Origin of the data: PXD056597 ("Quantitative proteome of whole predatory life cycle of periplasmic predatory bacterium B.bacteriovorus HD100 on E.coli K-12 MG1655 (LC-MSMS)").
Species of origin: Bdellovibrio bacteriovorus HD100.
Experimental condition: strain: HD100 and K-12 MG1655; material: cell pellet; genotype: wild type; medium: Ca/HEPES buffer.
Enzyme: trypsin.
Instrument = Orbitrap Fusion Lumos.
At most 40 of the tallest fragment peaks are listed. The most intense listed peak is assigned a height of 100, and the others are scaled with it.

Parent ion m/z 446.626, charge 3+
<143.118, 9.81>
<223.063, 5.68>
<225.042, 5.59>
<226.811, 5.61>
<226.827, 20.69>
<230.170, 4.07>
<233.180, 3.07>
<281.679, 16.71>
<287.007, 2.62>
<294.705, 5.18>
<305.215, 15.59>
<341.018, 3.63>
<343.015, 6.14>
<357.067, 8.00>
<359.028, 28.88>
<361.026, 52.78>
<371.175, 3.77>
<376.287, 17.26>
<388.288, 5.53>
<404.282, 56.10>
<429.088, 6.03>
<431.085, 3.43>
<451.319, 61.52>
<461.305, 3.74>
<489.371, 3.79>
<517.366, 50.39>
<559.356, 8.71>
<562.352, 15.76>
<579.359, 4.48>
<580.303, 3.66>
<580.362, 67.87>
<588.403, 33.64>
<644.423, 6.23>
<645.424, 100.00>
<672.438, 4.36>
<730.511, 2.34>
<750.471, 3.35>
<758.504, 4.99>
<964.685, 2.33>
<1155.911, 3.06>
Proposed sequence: [TMTpro]-VIAGIEK[TMTpro] - toss-up / [TMTpro]-VLAGIEK[TMTpro] - toss-up
Leucine and isoleucine cannot be told apart here.
Interpreted peaks (best match): 451.319 = y1, 580.362 = y2, 750.471 = y4, 404.282 = b1, 517.366 = b2, 588.403 = b3, 645.424 = b4, 758.504 = b5, 562.352 = y2-H2O, 281.679 = y2-H2O(2+), 376.287 = a1, 489.371 = a2, 730.511 = a5, 305.215 = cleaved tag